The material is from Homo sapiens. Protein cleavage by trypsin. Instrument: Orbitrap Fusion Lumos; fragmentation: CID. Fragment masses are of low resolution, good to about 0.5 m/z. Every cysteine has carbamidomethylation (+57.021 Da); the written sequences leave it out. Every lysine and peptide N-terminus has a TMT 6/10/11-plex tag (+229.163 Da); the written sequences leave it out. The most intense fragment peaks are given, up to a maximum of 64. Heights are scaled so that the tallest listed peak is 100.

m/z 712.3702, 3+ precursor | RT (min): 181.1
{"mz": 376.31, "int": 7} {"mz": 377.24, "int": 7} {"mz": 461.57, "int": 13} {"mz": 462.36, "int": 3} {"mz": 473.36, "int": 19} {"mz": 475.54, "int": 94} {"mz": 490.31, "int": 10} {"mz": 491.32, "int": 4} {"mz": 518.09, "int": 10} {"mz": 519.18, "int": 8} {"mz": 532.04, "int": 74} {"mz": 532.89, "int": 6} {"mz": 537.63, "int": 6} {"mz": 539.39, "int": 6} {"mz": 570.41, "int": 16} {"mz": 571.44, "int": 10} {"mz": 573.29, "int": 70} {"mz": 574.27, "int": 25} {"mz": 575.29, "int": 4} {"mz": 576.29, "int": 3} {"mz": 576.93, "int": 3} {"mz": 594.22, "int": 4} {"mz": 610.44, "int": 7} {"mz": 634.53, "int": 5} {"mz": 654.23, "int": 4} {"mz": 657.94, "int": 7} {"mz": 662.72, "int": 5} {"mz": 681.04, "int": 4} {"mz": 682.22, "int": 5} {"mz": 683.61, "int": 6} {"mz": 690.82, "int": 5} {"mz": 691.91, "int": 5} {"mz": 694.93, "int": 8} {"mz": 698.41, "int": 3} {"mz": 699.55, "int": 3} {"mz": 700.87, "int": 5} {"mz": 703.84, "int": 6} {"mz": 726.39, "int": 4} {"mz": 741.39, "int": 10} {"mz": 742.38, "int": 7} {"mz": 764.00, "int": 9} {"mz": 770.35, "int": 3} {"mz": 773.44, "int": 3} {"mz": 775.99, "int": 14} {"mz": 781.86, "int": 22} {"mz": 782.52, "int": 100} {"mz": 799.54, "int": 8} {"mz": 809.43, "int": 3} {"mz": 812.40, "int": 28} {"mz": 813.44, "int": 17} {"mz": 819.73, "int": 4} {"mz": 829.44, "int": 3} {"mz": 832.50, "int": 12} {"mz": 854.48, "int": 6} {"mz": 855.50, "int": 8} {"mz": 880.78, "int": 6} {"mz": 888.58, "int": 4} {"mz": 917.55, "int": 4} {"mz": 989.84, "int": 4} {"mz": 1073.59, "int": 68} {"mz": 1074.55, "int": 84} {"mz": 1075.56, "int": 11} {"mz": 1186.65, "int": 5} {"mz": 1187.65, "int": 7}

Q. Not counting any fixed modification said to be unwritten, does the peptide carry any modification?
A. Negative.

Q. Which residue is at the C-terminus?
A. That is arginine (R).

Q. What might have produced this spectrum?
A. {"MPDPAAHLPFFYGSISR": "99%"}

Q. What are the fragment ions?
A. 475.54 = b7++, 532.04 = b8++, 573.29 = b3, 574.27 = b3 M+1, 741.39 = b5, 781.86 = y14++, 812.40 = b6, 813.44 = b6 M+1, 829.44 = y7, 1073.59 = y9, 1186.65 = y10